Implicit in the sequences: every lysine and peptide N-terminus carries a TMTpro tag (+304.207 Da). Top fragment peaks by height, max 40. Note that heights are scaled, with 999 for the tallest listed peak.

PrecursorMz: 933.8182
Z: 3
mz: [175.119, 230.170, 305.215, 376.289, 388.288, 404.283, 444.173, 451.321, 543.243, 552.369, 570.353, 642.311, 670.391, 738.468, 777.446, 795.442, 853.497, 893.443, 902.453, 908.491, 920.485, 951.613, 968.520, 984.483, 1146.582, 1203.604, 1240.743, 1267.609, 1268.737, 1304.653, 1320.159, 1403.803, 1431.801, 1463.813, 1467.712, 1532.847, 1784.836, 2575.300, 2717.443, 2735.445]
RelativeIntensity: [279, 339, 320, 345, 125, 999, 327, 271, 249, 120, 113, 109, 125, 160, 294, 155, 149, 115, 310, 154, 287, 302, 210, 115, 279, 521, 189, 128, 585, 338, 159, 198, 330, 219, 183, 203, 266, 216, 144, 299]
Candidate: VKDSTEYTGPESYVAEM[Oxidation]IR
Certainty: 0.99
Monoisotopic mass: 2798.4294 Da
Precursor mass error: +1.2 ppm
Bonds covered: 9 of 18
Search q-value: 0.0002
Precursor neutral mass: 2798.433 Da
Residues whose order the peaks leave open: K2-D3, S4-T5, P10-E11, S12-I18
Peaks accounted for: 175.119 is y1, 305.215 is cleaved tag, 376.289 is a1, 404.283 is b1, 570.353 is b5++, 670.391 is y6-CH4SO, 795.442 is b9++, 908.491 is b11++, 920.485 is y8-CH4SO, 951.613 is b3, 984.483 is y8, 1146.582 is y10-CH4SO, 1203.604 is y11-CH4SO, 1240.743 is a6, 1267.609 is y11, 1268.737 is b6, 1304.653 is b18-NH3++, 1403.803 is a7, 1431.801 is b7, 1467.712 is y13-CH4SO, 1532.847 is b8, 1784.836 is y16-CH4SO

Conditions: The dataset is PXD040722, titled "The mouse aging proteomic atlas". Sample source (organism): Mus musculus. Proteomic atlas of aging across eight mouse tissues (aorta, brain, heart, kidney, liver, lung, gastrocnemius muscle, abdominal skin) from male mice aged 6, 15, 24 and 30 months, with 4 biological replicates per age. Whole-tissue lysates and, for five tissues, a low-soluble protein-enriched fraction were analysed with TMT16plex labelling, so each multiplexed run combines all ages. The protein sample was treated with trypsin for digestion. Data were collected on Orbitrap Fusion Lumos.